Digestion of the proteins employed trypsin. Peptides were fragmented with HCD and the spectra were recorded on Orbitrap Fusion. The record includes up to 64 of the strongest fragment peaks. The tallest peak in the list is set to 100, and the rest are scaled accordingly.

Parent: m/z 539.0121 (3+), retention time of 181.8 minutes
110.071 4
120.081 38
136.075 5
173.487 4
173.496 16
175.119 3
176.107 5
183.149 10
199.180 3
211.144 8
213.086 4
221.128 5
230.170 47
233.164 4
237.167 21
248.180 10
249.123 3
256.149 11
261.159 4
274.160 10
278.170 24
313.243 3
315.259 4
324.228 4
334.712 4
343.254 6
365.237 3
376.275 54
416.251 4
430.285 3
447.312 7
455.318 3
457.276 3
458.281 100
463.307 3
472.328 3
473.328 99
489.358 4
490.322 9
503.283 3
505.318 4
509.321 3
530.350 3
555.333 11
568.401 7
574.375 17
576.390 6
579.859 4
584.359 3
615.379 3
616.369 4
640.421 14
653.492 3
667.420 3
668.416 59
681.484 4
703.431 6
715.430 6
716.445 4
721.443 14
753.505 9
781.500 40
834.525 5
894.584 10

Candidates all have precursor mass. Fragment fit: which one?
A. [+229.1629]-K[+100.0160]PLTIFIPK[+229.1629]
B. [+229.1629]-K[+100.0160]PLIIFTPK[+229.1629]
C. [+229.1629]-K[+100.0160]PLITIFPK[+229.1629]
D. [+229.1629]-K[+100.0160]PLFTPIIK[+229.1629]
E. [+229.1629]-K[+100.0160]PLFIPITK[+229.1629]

B. b and y ions matched in the spectrum: 8 for A, 13 for B, 10 for C, 7 for D and 6 for E.

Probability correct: 90%
Annotation: 458.281 [b1+]; 473.328 [y2+]; 668.416 [b3+]; 376.275 [y1+]; 230.170 [whole tag]; 781.500 [b4+]; 120.081 [Imm-F]; 278.170 [b2++]; 237.167 [y2++]; 574.375 [y3+]; 721.443 [y4+]; 640.421 [a3+]; 555.333 [b2+]; 894.584 [b5+]; 183.149 [internal-PL-CO]; 753.505 [a4+]; 211.144 [internal-PL]; 703.431 [y4-H2O+]; 834.525 [y5+]; 221.128 [internal-FT-CO]; 233.164 [internal-IF-CO]; 261.159 [internal-IF]; 324.228 [internal-PLI]; 334.712 [b3++]; 430.285 [a1+]; 249.123 [internal-FT]; 455.318 [y2-H2O+]